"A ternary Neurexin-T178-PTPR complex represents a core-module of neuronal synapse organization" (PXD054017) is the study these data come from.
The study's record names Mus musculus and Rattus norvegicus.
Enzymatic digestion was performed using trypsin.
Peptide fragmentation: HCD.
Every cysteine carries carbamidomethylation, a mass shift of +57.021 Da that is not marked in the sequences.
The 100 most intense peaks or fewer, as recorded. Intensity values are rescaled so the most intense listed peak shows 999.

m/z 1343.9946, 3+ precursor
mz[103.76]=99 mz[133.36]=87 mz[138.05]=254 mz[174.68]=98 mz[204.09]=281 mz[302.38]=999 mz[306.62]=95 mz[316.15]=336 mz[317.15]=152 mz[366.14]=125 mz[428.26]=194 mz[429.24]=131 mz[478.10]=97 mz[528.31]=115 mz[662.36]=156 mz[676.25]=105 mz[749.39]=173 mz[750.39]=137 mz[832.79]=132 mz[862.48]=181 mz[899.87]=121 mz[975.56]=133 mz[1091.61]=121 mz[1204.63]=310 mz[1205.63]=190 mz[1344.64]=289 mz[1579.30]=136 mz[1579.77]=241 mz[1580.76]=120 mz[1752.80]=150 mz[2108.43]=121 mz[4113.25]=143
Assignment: TDVLVTEDPADVREEAMLSTYFETINDLLSSFGPVR - 90%
Calculated mass: 4028.9565 Da
Intensity explained: 39%
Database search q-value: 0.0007
Residues the ladder does not order: T1-V3, T6-D8, P9-I25, N26-D27, S31-F32, G33-R36
Assignments: 428.26 -> y4, 662.36 -> y6 +SF, 749.39 -> y7 +S, 862.48 -> y8 +L, 975.56 -> y9 +L, 1204.63 -> y11 +ND, 1579.30 -> y28^2+, 316.15 -> b3 +TDV, 429.24 -> b4 +L, 528.31 -> b5 +V, 317.15 -> b3 isotope, 750.39 -> y7 isotope, 1205.63 -> y11 isotope